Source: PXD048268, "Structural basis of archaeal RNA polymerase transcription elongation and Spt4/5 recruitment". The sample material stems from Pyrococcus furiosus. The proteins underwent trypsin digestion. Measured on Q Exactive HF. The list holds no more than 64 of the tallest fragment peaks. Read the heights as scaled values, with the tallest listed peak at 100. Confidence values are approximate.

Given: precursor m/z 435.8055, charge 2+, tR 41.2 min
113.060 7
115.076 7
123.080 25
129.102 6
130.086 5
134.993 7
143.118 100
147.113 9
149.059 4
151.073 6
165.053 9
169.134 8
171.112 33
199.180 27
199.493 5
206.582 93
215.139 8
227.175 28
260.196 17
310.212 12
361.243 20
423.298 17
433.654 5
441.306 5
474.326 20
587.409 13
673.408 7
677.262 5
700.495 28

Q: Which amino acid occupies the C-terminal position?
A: K, lysine.

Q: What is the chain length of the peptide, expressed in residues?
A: It has 8 residues.

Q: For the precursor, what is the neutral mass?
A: 869.596 Da, i.e. (m/z − 1.00728) × 2.

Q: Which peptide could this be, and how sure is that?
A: AVLILTLK 99%

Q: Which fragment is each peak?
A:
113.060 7 ?
115.076 7 ?
123.080 25 ?
129.102 6 y1-18
130.086 5 y1-17
134.993 7 ?
143.118 100 a2
147.113 9 y1
149.059 4 ?
151.073 6 ?
165.053 9 ?
169.134 8 ?
171.112 33 b2
199.180 27 int(LI-28)
199.493 5 ?
206.582 93 ?
215.139 8 int(LT)
227.175 28 int(LI)
260.196 17 y2
310.212 12 ?
361.243 20 y3
423.298 17 ?
433.654 5 ?
441.306 5 int(LILT)
474.326 20 y4
587.409 13 y5
673.408 7 ?
677.262 5 ?
700.495 28 y6

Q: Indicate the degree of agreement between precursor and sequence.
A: theoretical_mz=435.8048; error=+1.7 ppm.

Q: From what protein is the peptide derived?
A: Condensin complex subunit 1 C-terminal domain-containing protein (PF1544, Q8U0P2), residues 407 to 414.

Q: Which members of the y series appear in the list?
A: y1, y2, y3, y4, y5 and y6.